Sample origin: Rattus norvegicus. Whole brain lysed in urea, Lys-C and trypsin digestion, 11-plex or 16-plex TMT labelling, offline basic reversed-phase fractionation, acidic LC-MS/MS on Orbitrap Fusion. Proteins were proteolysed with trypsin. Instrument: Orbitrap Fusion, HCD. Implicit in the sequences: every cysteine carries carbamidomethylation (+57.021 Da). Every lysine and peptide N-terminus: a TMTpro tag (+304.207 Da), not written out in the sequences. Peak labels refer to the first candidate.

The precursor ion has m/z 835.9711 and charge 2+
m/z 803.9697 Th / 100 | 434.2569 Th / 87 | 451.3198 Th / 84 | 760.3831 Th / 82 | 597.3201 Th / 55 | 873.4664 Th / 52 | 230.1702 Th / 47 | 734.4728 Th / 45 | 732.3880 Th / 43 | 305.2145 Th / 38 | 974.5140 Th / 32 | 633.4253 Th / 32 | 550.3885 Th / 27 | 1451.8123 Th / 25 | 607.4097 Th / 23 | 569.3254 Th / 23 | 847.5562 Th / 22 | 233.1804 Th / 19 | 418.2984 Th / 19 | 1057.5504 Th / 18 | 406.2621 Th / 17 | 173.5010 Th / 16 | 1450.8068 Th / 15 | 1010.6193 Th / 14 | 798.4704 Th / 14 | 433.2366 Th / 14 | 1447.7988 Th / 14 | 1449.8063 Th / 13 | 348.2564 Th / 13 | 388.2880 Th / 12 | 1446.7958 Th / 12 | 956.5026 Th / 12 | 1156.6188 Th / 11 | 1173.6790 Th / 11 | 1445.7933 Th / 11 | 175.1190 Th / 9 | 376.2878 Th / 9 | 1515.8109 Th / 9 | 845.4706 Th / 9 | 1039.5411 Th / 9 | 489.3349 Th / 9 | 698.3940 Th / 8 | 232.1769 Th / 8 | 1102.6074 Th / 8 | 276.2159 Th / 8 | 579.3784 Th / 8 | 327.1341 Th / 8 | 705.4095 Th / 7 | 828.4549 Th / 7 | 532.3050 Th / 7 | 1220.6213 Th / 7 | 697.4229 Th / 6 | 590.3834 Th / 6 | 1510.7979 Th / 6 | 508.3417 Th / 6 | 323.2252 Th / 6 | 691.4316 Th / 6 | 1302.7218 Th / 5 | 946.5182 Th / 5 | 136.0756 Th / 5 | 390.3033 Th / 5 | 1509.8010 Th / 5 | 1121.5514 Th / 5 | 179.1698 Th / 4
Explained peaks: [(451.3198, "y1 +K"), (550.3885, "y2 +V"), (697.4229, "y3 +M[+15.9949]"), (798.4704, "y4 +T"), (434.2569, "b1 +E"), (597.3201, "b2 +Y"), (760.3831, "b3 +Y"), (873.4664, "b4 +I"), (974.5140, "b5 +T"), (1121.5514, "b6 +M[+15.9949]"), (1220.6213, "b7 +V"), (633.4253, "y3-CH4SO"), (734.4728, "y4-CH4SO"), (847.5562, "y5-CH4SO"), (1010.6193, "y6-CH4SO"), (1173.6790, "y7-CH4SO"), (956.5026, "b5-H2O"), (1057.5504, "b6-CH4SO"), (1156.6188, "b7-CH4SO"), (406.2621, "a1"), (569.3254, "a2"), (732.3880, "a3"), (845.4706, "a4"), (946.5182, "a5"), (803.9697, "prec-CH4SO²⁺"), (327.1341, "internal-YY"), (136.0756, "immonium Y"), (305.2145, "cleaved tag")]
Best candidate: EYYITM[+15.9949]VK
ID confidence: confident
Chemical formula: C65[13C]14H125N11[15N]4O21S | Calculated monoisotopic mass: 1669.9246 Da | Share of listed intensity explained: 68% | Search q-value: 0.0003